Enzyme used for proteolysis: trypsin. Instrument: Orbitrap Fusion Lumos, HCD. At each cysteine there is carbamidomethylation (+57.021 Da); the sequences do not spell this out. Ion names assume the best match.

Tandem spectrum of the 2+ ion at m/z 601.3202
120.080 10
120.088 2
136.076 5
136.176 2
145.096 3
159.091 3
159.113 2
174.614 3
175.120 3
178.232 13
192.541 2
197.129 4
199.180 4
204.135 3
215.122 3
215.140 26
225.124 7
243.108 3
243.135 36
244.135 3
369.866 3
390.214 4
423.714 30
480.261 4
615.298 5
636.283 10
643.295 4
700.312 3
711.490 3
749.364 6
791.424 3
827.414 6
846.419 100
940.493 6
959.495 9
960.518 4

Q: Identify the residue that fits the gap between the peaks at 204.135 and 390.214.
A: The step is 186.079; tryptophan (W) has residue mass 186.079 and matches it.

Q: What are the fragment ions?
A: y7 = 846.42, b2 = 243.14, y7 2+ = 423.71, a2 = 215.14, y5 = 636.28, b2-H2O = 225.12, y6 = 749.36, y3 = 390.21, int(PLDMW) = 643.30, y8 2+ = 480.26, imm. W = 159.09, int(PLDMWG) = 700.31, y2 = 204.14

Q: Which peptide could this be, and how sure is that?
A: ELIPLDMWGK, firm, 99%

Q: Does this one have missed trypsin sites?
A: No missed sites.

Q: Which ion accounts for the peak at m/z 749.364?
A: Peak m/z 749.364 -> y6: the last 6 residues (LDMWGK), charge 1+.